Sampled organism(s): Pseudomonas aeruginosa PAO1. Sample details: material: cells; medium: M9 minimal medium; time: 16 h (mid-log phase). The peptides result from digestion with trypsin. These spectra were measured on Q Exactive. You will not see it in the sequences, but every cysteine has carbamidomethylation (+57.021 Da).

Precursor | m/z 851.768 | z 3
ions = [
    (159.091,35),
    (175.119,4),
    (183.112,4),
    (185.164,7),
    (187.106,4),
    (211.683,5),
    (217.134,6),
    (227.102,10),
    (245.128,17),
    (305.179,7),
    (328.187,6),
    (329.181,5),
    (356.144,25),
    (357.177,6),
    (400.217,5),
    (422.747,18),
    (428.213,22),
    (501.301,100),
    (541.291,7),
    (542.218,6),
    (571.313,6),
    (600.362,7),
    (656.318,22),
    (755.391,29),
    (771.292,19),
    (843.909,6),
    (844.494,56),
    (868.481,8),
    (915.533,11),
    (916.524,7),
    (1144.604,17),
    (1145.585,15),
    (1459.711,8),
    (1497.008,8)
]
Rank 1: N[Deamidated]GLAALDVIPEEWGGDAPFVPVSAK (prob. 95%)
Monoisotopic mass: 2552.2799 Da; Bond coverage: 13 of 24; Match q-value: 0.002; Protein: Translation initiation factor IF-2 (infB, Q9HV55); Protein positions: 463-487; Organism: Pseudomonas aeruginosa
Explained peaks: 159.091 Imm-W, 187.106 int(VS), 217.134 int(PF-CO), 227.102 int(PE), 245.128 int(PF), 305.179 y3, 328.187 int(LDV), 329.181 a4, 356.144 int(PEE), 357.177 b4, 400.217 a5, 422.747 y8++, 428.213 b5, 501.301 y5, 541.291 b6, 542.218 int(PEEW), 600.362 y6, 656.318 b7, 755.391 b8, 844.494 y8, 868.481 b9, 915.533 y9, 1144.604 y12, 1459.711 y14